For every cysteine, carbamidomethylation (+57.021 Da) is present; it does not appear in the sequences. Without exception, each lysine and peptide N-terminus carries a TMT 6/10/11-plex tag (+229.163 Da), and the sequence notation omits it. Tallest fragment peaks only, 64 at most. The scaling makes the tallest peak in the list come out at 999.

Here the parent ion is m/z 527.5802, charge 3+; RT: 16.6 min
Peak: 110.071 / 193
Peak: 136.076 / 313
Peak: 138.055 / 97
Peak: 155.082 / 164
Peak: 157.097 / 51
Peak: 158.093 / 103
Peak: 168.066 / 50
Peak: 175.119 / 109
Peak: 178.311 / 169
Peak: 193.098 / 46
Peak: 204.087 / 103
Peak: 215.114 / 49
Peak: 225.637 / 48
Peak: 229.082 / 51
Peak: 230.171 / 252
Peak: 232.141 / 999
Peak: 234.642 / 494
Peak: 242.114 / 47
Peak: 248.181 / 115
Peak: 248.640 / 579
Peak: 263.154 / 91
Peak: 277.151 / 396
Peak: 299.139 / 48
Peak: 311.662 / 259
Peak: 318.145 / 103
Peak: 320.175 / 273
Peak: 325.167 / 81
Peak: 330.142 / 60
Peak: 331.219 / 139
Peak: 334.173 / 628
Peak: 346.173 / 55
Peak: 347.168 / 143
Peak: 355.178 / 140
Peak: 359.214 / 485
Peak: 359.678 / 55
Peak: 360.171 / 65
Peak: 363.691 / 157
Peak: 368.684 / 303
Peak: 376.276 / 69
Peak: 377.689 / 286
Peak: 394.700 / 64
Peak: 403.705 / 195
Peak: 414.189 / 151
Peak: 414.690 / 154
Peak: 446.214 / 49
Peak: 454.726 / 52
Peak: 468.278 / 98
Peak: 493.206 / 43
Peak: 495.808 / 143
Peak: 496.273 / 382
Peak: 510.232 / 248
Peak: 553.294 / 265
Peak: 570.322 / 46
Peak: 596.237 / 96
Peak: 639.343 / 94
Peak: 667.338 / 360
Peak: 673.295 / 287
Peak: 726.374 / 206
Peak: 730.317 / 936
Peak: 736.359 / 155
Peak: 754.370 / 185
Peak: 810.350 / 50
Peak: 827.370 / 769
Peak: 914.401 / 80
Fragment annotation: 110.071 imm H | 136.076 imm Y | 155.082 internal-PG | 158.093 y1-NH3 | 175.119 y1 | 215.114 y2-NH3 | 230.171 cleaved tag | 232.141 y2 | 242.114 internal-SPG | 248.640 b2^2+ | 277.151 b3^2+ | 318.145 internal-PGY | 325.167 b4-H2O^2+ | 330.142 y3-NH3 | 331.219 a1 | 334.173 b4^2+ | 347.168 y3 | 359.214 b1 | 368.684 b5-H2O^2+ | 377.689 b5^2+ | 414.189 y7^2+ | 414.690 y7^2+ M+1 | 446.214 b7-NH3^2+ | 454.726 b7^2+ | 468.278 a2 | 493.206 y4-NH3 | 496.273 b2 | 510.232 y4 | 553.294 b3 | 596.237 internal-PGYYD | 639.343 a4 | 667.338 b4 | 673.295 y5 | 726.374 a5 | 730.317 y6 | 736.359 b5-H2O | 754.370 b5 | 810.350 y7-NH3 | 827.370 y7 | 914.401 y8
Proposed sequence: EHGNSPGYYDGR
Confidence: confident, 99%
Lower-ranked matches: nothing close
Calculated mass: 1579.7218 Da
Precursor error: -1.9 ppm
Matched intensity: 78%
Organism: Arabidopsis thaliana
Order not fixed by the main ion series: none

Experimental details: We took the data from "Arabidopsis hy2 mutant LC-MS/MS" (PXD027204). The biological source of the sample is Arabidopsis thaliana. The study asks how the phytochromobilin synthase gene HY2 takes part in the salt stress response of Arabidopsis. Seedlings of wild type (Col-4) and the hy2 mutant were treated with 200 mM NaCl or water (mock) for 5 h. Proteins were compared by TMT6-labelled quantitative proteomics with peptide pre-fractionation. Sample details: strain: Col-4; material: seedlings; genotype: wild type; medium: half-strength Murashige and Skoog, 1% sucrose, agar; fraction: 5. For digestion, trypsin was used. Mass spectrometer Orbitrap Fusion Lumos, fragmentation HCD.